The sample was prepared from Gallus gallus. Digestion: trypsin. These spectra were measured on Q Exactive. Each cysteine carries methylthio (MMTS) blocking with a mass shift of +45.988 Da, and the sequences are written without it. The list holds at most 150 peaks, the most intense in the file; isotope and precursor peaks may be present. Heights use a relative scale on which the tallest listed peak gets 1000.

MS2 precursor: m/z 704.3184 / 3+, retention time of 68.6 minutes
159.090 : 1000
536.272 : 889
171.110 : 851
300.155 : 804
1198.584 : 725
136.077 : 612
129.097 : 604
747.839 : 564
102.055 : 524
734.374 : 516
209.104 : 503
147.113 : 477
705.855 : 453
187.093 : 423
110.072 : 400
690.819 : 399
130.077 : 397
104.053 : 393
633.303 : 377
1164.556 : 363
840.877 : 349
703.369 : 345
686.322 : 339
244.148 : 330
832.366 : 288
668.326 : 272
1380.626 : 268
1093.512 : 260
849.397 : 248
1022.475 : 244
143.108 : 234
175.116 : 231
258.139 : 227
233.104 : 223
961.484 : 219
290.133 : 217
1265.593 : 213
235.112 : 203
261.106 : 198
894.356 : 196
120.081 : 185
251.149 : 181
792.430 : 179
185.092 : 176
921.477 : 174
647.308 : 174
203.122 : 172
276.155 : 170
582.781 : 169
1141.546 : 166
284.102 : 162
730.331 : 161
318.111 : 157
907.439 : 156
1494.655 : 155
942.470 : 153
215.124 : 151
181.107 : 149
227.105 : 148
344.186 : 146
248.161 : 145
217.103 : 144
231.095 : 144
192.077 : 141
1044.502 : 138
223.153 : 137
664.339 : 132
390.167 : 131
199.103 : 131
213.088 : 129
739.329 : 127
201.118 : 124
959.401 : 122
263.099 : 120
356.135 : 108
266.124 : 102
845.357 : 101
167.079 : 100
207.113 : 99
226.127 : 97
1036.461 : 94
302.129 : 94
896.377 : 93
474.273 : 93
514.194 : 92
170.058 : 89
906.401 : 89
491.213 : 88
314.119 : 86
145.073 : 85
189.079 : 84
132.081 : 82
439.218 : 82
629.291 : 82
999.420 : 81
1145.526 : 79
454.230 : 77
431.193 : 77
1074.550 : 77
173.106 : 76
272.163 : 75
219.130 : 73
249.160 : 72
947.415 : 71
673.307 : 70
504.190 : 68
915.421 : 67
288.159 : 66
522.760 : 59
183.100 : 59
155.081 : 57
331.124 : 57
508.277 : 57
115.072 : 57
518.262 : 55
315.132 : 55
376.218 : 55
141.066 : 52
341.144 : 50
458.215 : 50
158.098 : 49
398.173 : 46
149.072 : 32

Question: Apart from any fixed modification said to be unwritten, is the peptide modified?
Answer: Yes. Modification list: deamidation on N7.

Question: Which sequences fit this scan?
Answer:
1) LGEMWNN[Deamidated]TAADDKQPYEK	98%

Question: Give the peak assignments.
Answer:
* 102.055 = immonium E
* 104.053 = immonium M
* 136.077 = immonium Y
* 147.113 = y1
* 159.090 = immonium W
* 171.110 = b2
* 272.163 = a3
* 276.155 = y2
* 300.155 = b3
* 318.111 = int(GEM)
* 331.124 = int(NN[Deamidated]T)
* 390.167 = int(PYE)
* 431.193 = b4
* 439.218 = y3
* 454.230 = y7++
* 504.190 = int(GEMW)
* 518.262 = y4-H2O
* 536.272 = y4
* 582.781 = y10++
* 633.303 = y11++
* 647.308 = y5-NH3
* 664.339 = y5
* 690.819 = y12++
* 739.329 = y13-NH3++
* 747.839 = y13++
* 792.430 = y6
* 832.366 = y14-NH3++
* 840.877 = y14++
* 906.401 = y15++
* 907.439 = y7
* 999.420 = y17++
* 1022.475 = y8
* 1093.512 = y9
* 1164.556 = y10
* 1265.593 = y11
* 1380.626 = y12
* 1494.655 = y13

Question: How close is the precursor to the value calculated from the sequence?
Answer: Expected m/z 704.3177; deviation +1.0 ppm.